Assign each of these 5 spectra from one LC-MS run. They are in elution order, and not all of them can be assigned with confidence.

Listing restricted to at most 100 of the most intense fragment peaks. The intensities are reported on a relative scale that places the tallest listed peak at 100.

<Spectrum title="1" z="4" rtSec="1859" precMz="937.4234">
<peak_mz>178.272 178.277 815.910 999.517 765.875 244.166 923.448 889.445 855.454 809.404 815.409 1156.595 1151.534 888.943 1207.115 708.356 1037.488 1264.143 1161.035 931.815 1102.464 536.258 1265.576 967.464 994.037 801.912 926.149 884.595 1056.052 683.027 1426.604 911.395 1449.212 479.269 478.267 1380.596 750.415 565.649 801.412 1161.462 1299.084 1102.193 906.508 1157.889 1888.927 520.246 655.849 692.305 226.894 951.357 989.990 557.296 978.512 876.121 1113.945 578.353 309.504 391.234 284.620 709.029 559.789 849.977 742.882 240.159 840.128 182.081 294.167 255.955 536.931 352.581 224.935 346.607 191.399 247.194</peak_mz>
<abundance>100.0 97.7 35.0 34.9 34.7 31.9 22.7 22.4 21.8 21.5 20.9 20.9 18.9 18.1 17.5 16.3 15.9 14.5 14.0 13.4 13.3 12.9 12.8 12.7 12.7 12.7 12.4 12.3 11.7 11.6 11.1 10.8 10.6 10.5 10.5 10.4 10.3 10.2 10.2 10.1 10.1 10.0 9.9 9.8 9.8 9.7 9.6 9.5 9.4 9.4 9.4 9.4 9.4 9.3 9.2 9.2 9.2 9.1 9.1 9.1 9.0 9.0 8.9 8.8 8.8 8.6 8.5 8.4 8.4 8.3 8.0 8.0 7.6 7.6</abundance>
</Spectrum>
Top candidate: HNNGIAASTTAAGHLNVFSNDNNC(cam)NNNNTTESFPK as its M+1 isotope [90%]
Calculated mass: 3744.6571 Da
Bond coverage: 15 of 34
Protein: DDK kinase regulatory subunit DBF4 (DBF4, P32325)
Fragment annotation:
244.166  y2
391.234  y3
478.267  y4
536.258  b5
708.356  y6
765.875  b16 2+
809.404  y7
815.409  b17 2+
815.910  b17 2+ isotope
888.943  b18 2+
889.445  b18 2+ isotope
923.448  y8
967.464  b10
1037.488  y9
1151.534  y10
1161.035  b23 2+
1265.576  y11

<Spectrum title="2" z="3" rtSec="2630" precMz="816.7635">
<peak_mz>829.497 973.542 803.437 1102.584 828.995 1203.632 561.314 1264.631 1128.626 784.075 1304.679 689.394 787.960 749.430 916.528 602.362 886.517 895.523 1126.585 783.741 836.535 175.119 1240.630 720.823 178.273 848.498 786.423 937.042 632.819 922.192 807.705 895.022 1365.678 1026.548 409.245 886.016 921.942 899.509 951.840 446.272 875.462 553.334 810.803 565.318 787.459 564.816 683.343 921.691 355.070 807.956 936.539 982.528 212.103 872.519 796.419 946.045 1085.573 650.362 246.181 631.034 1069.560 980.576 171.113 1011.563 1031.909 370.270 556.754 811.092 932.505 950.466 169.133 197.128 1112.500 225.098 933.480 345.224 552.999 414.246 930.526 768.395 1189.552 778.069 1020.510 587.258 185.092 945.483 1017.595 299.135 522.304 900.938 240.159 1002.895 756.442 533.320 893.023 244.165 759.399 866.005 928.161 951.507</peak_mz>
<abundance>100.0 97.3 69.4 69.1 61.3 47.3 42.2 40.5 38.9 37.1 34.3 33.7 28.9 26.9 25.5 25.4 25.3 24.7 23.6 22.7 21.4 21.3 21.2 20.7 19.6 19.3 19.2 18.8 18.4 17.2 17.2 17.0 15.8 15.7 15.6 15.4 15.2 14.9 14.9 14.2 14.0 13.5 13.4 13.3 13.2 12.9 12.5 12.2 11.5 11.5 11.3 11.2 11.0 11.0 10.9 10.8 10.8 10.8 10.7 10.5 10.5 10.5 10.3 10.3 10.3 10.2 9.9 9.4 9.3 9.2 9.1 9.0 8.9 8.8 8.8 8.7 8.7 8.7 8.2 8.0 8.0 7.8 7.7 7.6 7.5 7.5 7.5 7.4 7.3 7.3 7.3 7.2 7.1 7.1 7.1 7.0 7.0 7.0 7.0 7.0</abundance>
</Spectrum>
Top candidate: VPNSSTITLK(ac)TPFSHSTINAYK [40%]
Fragment annotation:
169.133  a2
197.128  b2
632.819  y11 2+
683.343  y12 2+
768.395  y13 2+
783.741  y21 3+
784.075  y21 3+ isotope
796.419  y7
811.092  prec-NH3 3+
875.462  y15 2+
933.480  y8
982.528  y17 2+
1020.510  y9
1069.560  y19 2+
1126.585  y20 2+
1264.631  y11
1365.678  y12

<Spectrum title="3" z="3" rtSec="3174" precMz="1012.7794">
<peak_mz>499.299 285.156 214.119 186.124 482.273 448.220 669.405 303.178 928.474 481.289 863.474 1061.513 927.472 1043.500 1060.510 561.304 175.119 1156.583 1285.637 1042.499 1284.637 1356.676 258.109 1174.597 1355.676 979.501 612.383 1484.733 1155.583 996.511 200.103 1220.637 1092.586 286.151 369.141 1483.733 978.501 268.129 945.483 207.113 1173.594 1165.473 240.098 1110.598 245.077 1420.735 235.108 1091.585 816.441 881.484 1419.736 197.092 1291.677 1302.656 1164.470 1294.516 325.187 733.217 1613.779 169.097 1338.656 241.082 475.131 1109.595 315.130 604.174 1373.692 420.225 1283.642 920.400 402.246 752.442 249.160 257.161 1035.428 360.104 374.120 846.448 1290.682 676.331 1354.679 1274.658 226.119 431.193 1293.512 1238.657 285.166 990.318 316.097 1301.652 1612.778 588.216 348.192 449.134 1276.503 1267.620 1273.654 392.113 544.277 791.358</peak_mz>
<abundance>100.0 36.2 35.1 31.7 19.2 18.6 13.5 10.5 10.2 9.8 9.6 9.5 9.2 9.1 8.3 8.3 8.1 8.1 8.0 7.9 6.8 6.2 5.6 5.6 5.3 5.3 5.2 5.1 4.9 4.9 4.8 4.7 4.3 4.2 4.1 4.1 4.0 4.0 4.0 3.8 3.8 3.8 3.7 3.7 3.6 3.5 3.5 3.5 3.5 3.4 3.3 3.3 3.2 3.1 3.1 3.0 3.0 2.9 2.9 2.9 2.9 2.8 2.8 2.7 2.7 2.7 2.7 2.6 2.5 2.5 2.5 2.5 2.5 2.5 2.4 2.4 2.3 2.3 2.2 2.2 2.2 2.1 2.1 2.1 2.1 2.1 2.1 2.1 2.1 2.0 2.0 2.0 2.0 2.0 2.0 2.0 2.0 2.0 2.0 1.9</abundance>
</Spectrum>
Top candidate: NVAYIDDEDEEQ(deam)EGAAQLDEMGLPVQR as its M+1 isotope [85%]
Calculated mass: 3034.3350 Da
Bond coverage: 16 of 26
Protein: DNA replication licensing factor MCM2 (MCM2, P29469)
Fragment annotation:
175.119  y1
186.124  a2
197.092  b2-NH3
200.103  AQ internal
207.113  AY-CO internal
214.119  b2
235.108  AY internal
240.098  EGA-H2O internal
245.077  DE internal
257.161  a3
258.109  EGA internal
268.129  b3-NH3
285.156  b3
285.166  y2-H2O
286.151  y2-NH3
303.178  y2
325.187  PVQ internal
348.192  AYI internal
360.104  DDE internal
374.120  EDE internal
402.246  y3
420.225  a4
431.193  b4-NH3
448.220  b4
475.131  DDED internal
481.289  y4-H2O
482.273  y4-NH3
499.299  y4
544.277  b5-NH3
561.304  b5
612.383  y5
669.405  y6
676.331  b6
791.358  b7
920.400  b8
1035.428  b9
1164.470  b10
1165.473  b10 isotope
1293.512  b11
1294.516  b11 isotope

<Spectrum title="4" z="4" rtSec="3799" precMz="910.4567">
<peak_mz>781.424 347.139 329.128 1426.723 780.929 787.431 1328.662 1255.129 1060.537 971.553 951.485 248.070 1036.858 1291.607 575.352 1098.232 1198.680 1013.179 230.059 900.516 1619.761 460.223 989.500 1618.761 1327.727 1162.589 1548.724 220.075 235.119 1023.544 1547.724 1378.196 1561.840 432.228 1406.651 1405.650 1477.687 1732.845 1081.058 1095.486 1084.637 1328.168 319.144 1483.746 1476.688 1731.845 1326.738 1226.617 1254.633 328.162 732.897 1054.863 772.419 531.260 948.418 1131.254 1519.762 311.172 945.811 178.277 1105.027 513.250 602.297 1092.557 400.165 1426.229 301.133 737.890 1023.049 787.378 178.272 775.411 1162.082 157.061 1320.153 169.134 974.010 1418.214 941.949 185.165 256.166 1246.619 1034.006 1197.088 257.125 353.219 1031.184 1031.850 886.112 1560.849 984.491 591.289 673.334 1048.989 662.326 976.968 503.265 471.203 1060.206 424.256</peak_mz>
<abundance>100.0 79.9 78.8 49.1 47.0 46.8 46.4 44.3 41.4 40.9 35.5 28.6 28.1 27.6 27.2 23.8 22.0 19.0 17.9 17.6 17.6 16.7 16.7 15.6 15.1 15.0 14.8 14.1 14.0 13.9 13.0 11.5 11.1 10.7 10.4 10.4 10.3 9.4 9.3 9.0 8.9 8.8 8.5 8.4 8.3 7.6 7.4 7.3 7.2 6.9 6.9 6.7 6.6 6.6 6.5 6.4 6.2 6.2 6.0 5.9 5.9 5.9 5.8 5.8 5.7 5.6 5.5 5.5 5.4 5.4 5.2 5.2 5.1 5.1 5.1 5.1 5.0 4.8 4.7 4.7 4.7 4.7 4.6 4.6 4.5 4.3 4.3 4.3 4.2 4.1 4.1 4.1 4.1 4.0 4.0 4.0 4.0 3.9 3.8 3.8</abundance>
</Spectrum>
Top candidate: C(cam)SVIAAANPVFGQYDVNRDPHQ(deam)NIALPDSLLSR [85%]; or C(cam)SVIAAANPVFGQYDVN(deam)RDPHQNIALPDSLLSR [10%]
The site of the modification is ambiguous.
Calculated mass: 3637.7947 Da
Precursor error: +0.8 ppm
Bond coverage: 25 of 32
Protein: DNA replication licensing factor MCM3 (MCM3, P24279)
Fragment annotation for the first candidate:
220.075  a2
230.059  b2-H2O
235.119  PH internal
248.070  b2
256.166  IAA internal
257.125  AAN internal
311.172  NPV internal
319.144  a3
328.162  AAAN internal
329.128  b3-H2O
347.139  b3
432.228  a4
460.223  b4
503.265  a5
513.250  b5-H2O
531.260  b5
575.352  y5
591.289  PHQ(deam)NI internal
602.297  b6
662.326  PHQ(deam)NIA internal
673.334  b7
732.897  y13 2+
772.419  y14-H2O 2+
781.424  y14 2+
787.378  b8
787.431  y7
886.112  y23 3+
900.516  y8
951.485  y25 3+
971.553  y9
974.010  y17 2+
989.500  y26 3+
1013.179  y27 3+
1023.544  y18 2+
1036.858  y28 3+
1060.537  y29 3+
1081.058  y19 2+
1084.637  y10
1098.232  y30 3+
1131.254  y31 3+
1162.589  y20 2+
1198.680  y11
1226.617  y21 2+
1246.619  y22-NH3 2+
1255.129  y22 2+
1320.153  y23-NH3 2+
1327.727  y12
1328.662  y23 2+
1378.196  y24 2+
1418.214  y25-NH3 2+
1426.723  y25 2+
1483.746  y26 2+
1561.840  y14
1732.845  b32 2+

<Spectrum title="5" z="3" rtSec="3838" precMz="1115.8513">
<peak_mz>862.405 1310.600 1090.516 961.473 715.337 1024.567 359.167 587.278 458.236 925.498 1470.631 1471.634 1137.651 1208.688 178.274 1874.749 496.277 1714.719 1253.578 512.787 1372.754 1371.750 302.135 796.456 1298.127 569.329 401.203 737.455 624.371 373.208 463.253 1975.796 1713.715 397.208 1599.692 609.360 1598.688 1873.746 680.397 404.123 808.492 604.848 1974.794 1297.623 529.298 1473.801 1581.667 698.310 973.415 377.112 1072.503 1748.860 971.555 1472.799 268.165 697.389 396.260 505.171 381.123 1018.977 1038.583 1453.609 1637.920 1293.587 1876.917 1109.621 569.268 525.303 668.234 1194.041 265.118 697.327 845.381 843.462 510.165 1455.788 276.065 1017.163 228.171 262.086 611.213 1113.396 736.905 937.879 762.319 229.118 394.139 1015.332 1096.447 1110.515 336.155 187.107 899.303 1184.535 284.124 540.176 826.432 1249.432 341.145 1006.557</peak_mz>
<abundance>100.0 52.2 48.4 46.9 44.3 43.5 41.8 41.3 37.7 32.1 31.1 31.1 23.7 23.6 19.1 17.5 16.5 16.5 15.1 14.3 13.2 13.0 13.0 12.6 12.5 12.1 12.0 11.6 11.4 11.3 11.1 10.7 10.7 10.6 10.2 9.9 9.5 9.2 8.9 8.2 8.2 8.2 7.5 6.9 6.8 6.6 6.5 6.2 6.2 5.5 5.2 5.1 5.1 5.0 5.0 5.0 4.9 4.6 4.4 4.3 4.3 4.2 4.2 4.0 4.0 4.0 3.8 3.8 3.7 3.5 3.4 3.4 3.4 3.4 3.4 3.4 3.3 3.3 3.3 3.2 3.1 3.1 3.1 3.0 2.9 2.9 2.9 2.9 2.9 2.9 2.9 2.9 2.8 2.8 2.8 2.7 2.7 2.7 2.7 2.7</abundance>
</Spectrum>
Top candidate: VSDVKPAVEVIAYTC(cam)DQC(cam)GYEVFQEVN(-nh3)SR [70%]
Fragment annotation:
187.107  b2
228.171  VK internal
229.118  VE internal
262.086  TC(cam) internal
265.118  YT internal
268.165  PAV internal
276.065  C(cam)D internal
284.124  b3-H2O
302.135  b3
336.155  AYT internal
359.167  y3
373.208  a4
377.112  TC(cam)D internal
381.123  C(cam)GY internal
396.260  VKPA internal
397.208  PAVE internal
401.203  b4
404.123  C(cam)DQ internal
458.236  y4
463.253  b9 2+
496.277  PAVEV internal
505.171  TC(cam)DQ internal
510.165  C(cam)GYE internal
512.787  b10 2+
529.298  b5
540.176  YTC(cam)D internal
569.268  y5-H2O
569.329  b11 2+
587.278  y5
604.848  b12 2+
609.360  PAVEVI internal
697.327  y6-H2O
697.389  b7
698.310  y6-NH3
715.337  y6
736.905  b14 2+
796.456  b8
845.381  y7-NH3
862.405  y7
925.498  b9
961.473  y8
1006.557  b10-H2O
1024.567  b10
1072.503  y9-H2O
1090.516  y9
1096.447  y18-NH3 2+
1137.651  b11
1184.535  b21-NH3 2+
1208.688  b12
1253.578  y10
1310.600  y11
1371.750  b13
1372.754  b13 isotope
1453.609  y12-NH3
1470.631  y12
1471.634  y12 isotope
1472.799  b14
1473.801  b14 isotope
1581.667  y13-NH3
1598.688  y13
1599.692  y13 isotope
1713.715  y14
1714.719  y14 isotope
1873.746  y15
1874.749  y15 isotope
1974.794  y16
1975.796  y16 isotope

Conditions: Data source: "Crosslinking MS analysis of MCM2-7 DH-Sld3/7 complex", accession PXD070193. The sample was prepared from Saccharomyces cerevisiae. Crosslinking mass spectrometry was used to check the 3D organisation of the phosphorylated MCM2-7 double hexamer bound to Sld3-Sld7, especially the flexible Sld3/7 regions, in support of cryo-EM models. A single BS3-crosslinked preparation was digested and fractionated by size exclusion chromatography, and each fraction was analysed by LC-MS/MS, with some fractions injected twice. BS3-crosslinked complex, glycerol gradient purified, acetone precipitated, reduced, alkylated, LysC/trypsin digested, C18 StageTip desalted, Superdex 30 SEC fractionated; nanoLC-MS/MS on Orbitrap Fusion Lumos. Sample details: run type: fraction series; material: purified MCM2-7 double hexamer-Sld3/Sld7 protein complex; treatment: BS3 crosslinking; dose: 5 mM BS3; extract: tryptic peptides, size exclusion enriched crosslinked peptides; fraction: SEC fraction 7. The enzyme used for digestion was trypsin. Acquired on Orbitrap Fusion Lumos.